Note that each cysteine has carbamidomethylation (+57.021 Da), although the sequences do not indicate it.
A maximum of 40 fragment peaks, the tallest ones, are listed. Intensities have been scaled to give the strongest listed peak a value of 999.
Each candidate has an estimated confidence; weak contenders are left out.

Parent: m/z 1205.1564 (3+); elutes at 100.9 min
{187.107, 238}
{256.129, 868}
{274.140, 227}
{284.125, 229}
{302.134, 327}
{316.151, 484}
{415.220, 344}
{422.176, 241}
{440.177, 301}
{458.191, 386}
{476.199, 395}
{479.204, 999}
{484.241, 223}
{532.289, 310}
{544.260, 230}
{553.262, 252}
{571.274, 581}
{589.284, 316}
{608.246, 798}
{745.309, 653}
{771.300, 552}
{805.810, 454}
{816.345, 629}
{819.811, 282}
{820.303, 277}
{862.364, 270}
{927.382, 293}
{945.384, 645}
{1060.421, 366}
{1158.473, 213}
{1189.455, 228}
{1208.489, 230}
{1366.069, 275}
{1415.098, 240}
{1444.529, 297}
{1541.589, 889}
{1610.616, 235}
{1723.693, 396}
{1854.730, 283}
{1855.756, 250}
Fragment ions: y4 = 479.204 | y5 = 608.246 | y6 = 745.309 | y7 = 816.345 | y8 = 945.384 | y9 = 1060.421 | y10 = 1189.455 | b3 = 274.140 | b5 = 476.199 | b6 = 589.284 | y8-H2O = 927.382 | y13-H3PO4 = 1444.529 | y14-H3PO4 = 1541.589 | y14-H3PO4²⁺ = 771.300 | b3-H2O = 256.129 | b5-H2O = 458.191 | b6-H2O = 571.274 | int. SV = 187.107 | int. VSD-H2O = 284.125 | int. VSD = 302.134 | int. SDL = 316.151 | int. VSDL = 415.220
Peptide: SSVSDLVNSLTSEMLMLS[+79.9663]PGS[+79.9663]EEDEAHEGCSR (moderate); alternatively SSVSDLVNS[+79.9663]LTSEMLMLSPGS[+79.9663]EEDEAHEGCSR (very low)
These differ only in where the modification sits.
Neutral mass: 3612.447 Da

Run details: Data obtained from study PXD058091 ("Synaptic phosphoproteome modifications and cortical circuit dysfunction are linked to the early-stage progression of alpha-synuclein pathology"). The sample is from Mus musculus. Sample details: strain: C57; material: sensorimotor cortex homogenate; treatment: alpha-synuclein preformed fibrils; time: 3 months post-injection; extract: phosphopeptide enrichment (PolyMAC). Protease for the digest: trypsin. Spectra were recorded on Orbitrap Fusion Lumos using HCD fragmentation.